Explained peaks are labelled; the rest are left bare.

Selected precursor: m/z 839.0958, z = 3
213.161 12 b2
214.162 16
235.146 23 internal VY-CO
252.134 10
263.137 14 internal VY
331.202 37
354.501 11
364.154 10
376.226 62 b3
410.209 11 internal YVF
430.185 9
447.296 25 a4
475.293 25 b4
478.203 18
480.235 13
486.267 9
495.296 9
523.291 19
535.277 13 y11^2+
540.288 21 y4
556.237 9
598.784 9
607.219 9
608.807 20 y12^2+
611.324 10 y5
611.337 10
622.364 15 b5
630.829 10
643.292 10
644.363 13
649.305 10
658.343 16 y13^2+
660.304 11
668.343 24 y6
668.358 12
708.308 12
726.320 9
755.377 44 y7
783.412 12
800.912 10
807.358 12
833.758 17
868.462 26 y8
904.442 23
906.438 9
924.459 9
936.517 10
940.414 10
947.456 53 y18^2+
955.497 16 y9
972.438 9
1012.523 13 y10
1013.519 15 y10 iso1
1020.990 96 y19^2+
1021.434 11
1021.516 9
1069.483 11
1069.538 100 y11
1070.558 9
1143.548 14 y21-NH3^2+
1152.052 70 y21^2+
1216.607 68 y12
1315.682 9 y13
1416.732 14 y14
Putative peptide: LVYVFSQDFTVFGGSLSGAH(cam)AQK
Chance of being right: 70%
Lower-ranked matches: nothing close
Precursor neutral mass: 2514.266 Da

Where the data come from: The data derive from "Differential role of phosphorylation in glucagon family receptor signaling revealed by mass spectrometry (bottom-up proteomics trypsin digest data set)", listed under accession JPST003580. organism=Homo sapiens. Experimental condition: strain: FreeStyle 293-F; material: cells; treatment: glucagon (1-29); dose: 1 µM; time: 10 min. Digestion was done with trypsin.